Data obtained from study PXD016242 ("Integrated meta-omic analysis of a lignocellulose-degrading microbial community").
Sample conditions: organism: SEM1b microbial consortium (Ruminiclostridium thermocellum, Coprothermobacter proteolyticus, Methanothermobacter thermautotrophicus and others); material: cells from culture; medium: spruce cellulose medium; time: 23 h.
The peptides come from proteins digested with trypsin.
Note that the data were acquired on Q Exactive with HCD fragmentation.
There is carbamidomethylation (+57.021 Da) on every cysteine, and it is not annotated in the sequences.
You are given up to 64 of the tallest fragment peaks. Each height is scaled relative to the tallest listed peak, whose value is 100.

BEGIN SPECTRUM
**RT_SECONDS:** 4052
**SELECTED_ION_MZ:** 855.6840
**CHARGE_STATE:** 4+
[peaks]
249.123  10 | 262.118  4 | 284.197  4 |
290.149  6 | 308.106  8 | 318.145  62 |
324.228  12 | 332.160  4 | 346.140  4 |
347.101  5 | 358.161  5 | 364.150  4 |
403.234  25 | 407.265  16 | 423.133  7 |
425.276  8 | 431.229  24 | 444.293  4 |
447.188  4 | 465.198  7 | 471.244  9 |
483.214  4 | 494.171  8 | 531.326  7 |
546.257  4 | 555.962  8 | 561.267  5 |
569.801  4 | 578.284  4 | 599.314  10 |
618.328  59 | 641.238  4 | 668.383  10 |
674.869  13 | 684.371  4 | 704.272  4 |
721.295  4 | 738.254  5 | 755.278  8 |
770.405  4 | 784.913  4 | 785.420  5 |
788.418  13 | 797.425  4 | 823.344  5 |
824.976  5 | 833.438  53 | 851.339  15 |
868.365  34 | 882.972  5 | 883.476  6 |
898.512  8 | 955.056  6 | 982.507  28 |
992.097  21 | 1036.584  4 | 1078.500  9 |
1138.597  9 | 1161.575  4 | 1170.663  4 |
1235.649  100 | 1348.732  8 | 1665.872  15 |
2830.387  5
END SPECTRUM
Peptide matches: {"FCDAFNIPIITFTDVPGYLPGVGQEHSGVIR": "99%"}
Elemental formula: C157H235N39O45S
Calculated monoisotopic mass: 3418.7020 Da
Intensity explained: 75%
Bond coverage: 18 of 30
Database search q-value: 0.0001
Protein: Carboxyl transferase (Cthe_0699, A3DDA5)
Organism: Acetivibrio thermocellus
Fragment ions: int TF at 249.123; int FN at 262.118; b2 at 308.106; int PGY at 318.145; int IPI at 324.228; int FTD-H2O at 346.140; int CDA at 347.101; int FTD at 364.150; b3 at 423.133; int PIIT at 425.276; int PGYL at 431.229; y4 at 444.293; int TFTD at 465.198; b4 at 494.171; y5 at 531.326; y16³⁺ at 555.962; y11²⁺ at 569.801; y12²⁺ at 618.328; b5 at 641.238; y6 at 668.383; y13²⁺ at 674.869; b6-NH3 at 738.254; b6 at 755.278; y15²⁺ at 784.913; y15²⁺+i at 785.420; y7 at 797.425; y16²⁺ at 833.438; b7-NH3 at 851.339; b7 at 868.365; y17²⁺ at 882.972; y17²⁺+i at 883.476; y9 at 982.507; b9 at 1078.500; y11 at 1138.597; y12 at 1235.649; y13 at 1348.732; y16 at 1665.872